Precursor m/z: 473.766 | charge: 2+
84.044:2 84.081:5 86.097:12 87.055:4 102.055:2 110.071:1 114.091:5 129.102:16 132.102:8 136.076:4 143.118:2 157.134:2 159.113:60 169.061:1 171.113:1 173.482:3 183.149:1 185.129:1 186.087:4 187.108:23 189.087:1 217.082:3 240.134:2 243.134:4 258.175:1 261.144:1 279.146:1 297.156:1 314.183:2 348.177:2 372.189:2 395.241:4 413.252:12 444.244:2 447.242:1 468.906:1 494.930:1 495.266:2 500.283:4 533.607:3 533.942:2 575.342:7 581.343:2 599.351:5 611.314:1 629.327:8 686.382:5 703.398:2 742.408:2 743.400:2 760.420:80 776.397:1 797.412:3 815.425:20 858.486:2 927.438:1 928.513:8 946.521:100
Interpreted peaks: y1 +L = 132.10, y2 +E = 261.14, y3 +S = 348.18, y4 +V = 447.24, y5 +K = 575.34, y6 +Q = 703.40, y7 +G = 760.42, b2 +SV = 187.11, b4 +GQ = 372.19, b5 +K = 500.28, b6 +V = 599.35, b7 +S = 686.38, b8 +E = 815.43, y1-H2O = 114.09, y2-H2O = 243.13, y7-H2O = 742.41, y7-NH3 = 743.40, b6-H2O = 581.34, b8-H2O = 797.41, a2 = 159.11, p = 946.52, internal-GQ = 186.09, internal-SE-CO = 189.09, internal-SE = 217.08, internal-GQK = 314.18, internal-VGQK = 413.25, internal-KVSE = 444.24, immonium E-H2O = 84.04, immonium K-NH3 = 84.08, immonium L/I = 86.10, immonium E = 102.06
Likeliest peptide: SVGQKVSEL
Probability correct: 0.99
Close rivals: none found
Explained intensity: 83%; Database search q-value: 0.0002; Protein match: Cytoplasmic dynein 2 heavy chain 1 (DYNC2H1, Q8NCM8); Protein positions: 3136-3144; Species: Homo sapiens; Measured neutral mass: 945.517 Da; Residues the ladder does not order: S1-V2

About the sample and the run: The sample was prepared from Homo sapiens. Conditions of this sample: run type: fraction series; strain: SK-N-MC expressing HLA-A*02:01; material: cells; health: Ewing sarcoma; treatment: untreated; extract: HLA class I peptides (bb7.2 immunoprecipitation); fraction: 4. Which protease was used? None; the peptides were measured undigested. The instrument was Orbitrap Fusion.